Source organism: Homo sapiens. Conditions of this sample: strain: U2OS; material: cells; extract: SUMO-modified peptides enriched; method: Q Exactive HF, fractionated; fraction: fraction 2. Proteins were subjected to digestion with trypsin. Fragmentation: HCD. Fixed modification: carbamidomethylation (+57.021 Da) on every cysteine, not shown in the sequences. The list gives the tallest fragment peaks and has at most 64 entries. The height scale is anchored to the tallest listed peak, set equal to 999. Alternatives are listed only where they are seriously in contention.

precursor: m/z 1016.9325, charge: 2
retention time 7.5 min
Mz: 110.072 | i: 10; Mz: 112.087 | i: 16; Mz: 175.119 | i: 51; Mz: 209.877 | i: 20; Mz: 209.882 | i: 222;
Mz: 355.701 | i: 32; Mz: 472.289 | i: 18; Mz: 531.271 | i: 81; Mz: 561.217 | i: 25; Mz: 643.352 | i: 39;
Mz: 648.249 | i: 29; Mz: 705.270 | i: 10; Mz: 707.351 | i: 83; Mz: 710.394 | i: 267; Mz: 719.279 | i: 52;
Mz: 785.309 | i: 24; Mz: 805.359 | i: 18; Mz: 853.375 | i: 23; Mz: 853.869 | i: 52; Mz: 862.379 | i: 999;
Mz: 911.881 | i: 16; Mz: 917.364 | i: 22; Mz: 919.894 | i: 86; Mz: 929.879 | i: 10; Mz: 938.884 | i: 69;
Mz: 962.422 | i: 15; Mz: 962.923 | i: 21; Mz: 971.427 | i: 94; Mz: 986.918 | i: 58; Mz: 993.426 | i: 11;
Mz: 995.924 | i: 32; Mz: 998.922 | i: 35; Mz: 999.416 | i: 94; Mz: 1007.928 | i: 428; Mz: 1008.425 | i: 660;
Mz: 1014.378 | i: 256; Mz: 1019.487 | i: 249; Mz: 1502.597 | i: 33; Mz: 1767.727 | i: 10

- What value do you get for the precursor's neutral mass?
  The m/z less the proton mass (1.00728), all multiplied by 2, is 2031.850 Da.

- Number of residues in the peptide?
  Peptide length = 19 residues.

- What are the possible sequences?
  GHDGGHSHGGDMSNRPVCR
Confidence: 0.99

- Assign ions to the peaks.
  110.072 [imm(H)], 112.087 [imm(R-NH3)], 175.119 [y1], 531.271 [y4], 561.217 [b6], 648.249 [b7], 785.309 [b8], 805.359 [y14(2+)], 853.375 [y16-H2O(2+)], 853.869 [y16-NH3(2+)], 862.379 [y16(2+)], 919.894 [y17(2+)], 929.879 [b18(2+)], 1007.928 [p-H2O(2+)], 1008.425 [p-NH3(2+)], 1014.378 [b11], 1019.487 [y8], 1502.597 [b15]

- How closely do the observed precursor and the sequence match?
  The deviation from the calculated m/z of 1016.9323 is +0.2 ppm.